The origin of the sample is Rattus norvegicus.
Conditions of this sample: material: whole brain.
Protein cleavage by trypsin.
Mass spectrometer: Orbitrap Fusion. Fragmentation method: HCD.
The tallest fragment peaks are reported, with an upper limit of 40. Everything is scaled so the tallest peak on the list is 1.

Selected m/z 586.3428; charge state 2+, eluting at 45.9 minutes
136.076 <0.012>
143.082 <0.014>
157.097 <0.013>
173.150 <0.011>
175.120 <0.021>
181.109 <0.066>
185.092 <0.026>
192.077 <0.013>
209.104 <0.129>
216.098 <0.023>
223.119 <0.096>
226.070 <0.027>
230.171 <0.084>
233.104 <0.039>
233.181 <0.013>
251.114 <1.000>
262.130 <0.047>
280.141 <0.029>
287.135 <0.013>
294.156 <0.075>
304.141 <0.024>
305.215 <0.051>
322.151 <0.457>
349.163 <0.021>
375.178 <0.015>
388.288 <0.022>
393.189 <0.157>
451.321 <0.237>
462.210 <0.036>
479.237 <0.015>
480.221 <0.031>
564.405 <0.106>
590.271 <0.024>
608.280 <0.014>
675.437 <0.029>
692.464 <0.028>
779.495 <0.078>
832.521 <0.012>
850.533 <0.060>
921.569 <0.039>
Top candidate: [Acetyl]-AHAASQLK[TMTpro] (prob. 0.99)
Modified residues: acetylation on the N-terminus and a TMTpro tag on K8; Calculated mass: 1170.6682 Da; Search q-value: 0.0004; Protein's organism: Rattus norvegicus
Labelled peaks: 451.32 y1, 564.41 y2, 692.46 y3, 779.50 y4, 850.53 y5, 921.57 y6, 251.11 b2, 322.15 b3, 393.19 b4, 480.22 b5, 608.28 b6, 675.44 y3-NH3, 832.52 y5-H2O, 233.10 b2-H2O, 304.14 b3-H2O, 375.18 b4-H2O, 462.21 b5-H2O, 590.27 b6-H2O, 223.12 a2, 294.16 a3, 143.08 internal AA, 181.11 internal HA-CO, 209.10 internal HA, 216.10 internal SQ, 280.14 internal HAA, 287.14 internal ASQ, 305.22 cleaved tag